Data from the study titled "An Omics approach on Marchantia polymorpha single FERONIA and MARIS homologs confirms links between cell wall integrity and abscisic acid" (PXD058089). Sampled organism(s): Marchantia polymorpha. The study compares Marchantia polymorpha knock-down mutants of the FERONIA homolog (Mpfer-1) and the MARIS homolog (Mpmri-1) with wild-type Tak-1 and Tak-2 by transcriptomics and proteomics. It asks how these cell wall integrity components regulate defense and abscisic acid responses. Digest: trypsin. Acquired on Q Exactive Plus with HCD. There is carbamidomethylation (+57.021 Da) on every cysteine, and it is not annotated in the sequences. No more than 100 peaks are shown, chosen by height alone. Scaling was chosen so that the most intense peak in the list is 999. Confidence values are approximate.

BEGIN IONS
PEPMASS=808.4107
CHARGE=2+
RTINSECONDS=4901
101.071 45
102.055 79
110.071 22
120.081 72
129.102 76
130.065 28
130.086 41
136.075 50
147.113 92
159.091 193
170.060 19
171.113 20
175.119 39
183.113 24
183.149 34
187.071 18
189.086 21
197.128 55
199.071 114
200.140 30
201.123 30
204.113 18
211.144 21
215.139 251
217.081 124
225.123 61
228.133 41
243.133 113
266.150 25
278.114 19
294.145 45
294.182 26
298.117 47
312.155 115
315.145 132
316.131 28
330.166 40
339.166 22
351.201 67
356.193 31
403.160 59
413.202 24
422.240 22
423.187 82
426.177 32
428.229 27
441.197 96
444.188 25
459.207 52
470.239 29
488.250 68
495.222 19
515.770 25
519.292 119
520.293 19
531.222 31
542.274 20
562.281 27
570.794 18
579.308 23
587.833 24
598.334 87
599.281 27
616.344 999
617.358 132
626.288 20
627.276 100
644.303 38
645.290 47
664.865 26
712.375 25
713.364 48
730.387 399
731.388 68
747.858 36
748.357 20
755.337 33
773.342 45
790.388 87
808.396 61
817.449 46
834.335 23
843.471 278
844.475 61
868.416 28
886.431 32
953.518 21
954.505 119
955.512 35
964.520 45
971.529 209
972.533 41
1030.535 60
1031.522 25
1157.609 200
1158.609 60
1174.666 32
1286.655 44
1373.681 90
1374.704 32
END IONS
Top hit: ELSEWQINPPAGFK
Match probability: 99%
PTMs: none; Molecular formula: C75H110N18O22; Theoretical neutral mass: 1614.8042 Da; Error: +1.6 ppm; Share of listed intensity explained: 78%; Bonds covered: 12 of 13; Stretches of unproven order: E1-L2
Fragment annotation: y6 at 616.34, y7 at 730.39, y8 at 843.47, a2 at 215.14, y9 at 971.53, y10 at 1157.61, W immonium at 159.09, int(WQ) at 315.15, int(SE) at 217.08, y9-NH3 at 954.51, y5 at 519.29, b3-H2O at 312.16, int(SE-H2O) at 199.07, b2 at 243.13, b5-H2O at 627.28, b4-H2O at 441.20, y1 at 147.11, y12 at 1373.68, a1 at 102.06, y1-H2O at 129.10, F immonium at 120.08, y7 13C at 731.39, y3 at 351.20, y8 13C at 844.48, b2-H2O at 225.12, y10 13C at 1158.61, int(SEW) at 403.16, b4 at 459.21, y7-NH3 at 713.36, int(EW-H2O) at 298.12, b5 at 645.29, Q immonium at 101.07, b6 at 773.34, y11 at 1286.66, int(IN) at 228.13, y9 13C at 972.53, y1-NH3 at 130.09, b3 at 330.17, y9-NH3 13C at 955.51, b6-H2O at 755.34, int(EWQ-H2O) at 426.18, b7 at 886.43, int(SEWQ) at 531.22, int(QIN) at 356.19, int(IN-CO) at 200.14, int(LS) at 201.12, int(PPAGF) at 470.24, b7-H2O at 868.42, int(EW) at 316.13, int(WQI) at 428.23, y2 at 294.18, int(EWQ) at 444.19, int(PPA) at 266.15, int(LS-H2O) at 183.11, y10^2 at 579.31, y4 at 422.24, int(SE-CO) at 189.09, int(WQIN) at 542.27, y5 13C at 520.29, y10-NH3^2 at 570.79